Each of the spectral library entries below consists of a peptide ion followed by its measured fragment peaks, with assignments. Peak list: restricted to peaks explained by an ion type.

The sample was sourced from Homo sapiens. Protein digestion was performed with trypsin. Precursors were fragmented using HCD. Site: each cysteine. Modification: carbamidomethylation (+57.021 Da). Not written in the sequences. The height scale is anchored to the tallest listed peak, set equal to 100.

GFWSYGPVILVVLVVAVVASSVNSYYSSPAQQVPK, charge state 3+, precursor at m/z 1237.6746
```
159.092 <74> imm. W
226.156 <14> y_2-H2O+
244.167 <100> y_2+
343.236 <27> y_3+
391.178 <25> b_3+
425.217 <21> int(PAQQ)
437.183 <17> int(WSY)
460.199 <25> b_4-H2O+
471.294 <14> y_4+
478.210 <26> b_4+
494.205 <13> int(WSYG)
524.285 <31> int(PAQQV)
623.264 <40> b_5-H2O+
641.276 <18> b_5+
680.281 <17> b_6-H2O+
698.292 <28> b_6+
767.445 <94> y_7+
854.478 <52> y_8+
941.509 <57> y_9+
1007.502 <15> b_9+
1104.574 <53> y_10+
1267.638 <24> y_11+
1354.673 <22> y_12+
1468.715 <45> y_13+
1567.787 <16> y_14+
1741.832 <16> y_16+
```
Assignment confidence: near certain

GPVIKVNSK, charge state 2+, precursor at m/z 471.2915
```
127.087 <100> a_2+
129.102 <90> y_1-H2O+
130.086 <14> y_1-NH3+
147.113 <12> y_1+
155.081 <48> b_2+
197.128 <5> int(PV)
226.154 <25> a_3+
234.144 <6> y_2+
236.140 <6> b_3-H2O+
254.150 <44> b_3+
339.238 <16> a_4+
348.188 <13> y_3+
367.234 <5> b_4+
442.780 <20> y_8++
447.256 <29> y_4+
462.290 <5> parent-H2O++
462.782 <6> parent-NH3++
575.350 <45> y_5+
670.425 <5> y_6-H2O+
688.435 <66> y_6+
787.500 <33> y_7+
```
Assignment confidence: near certain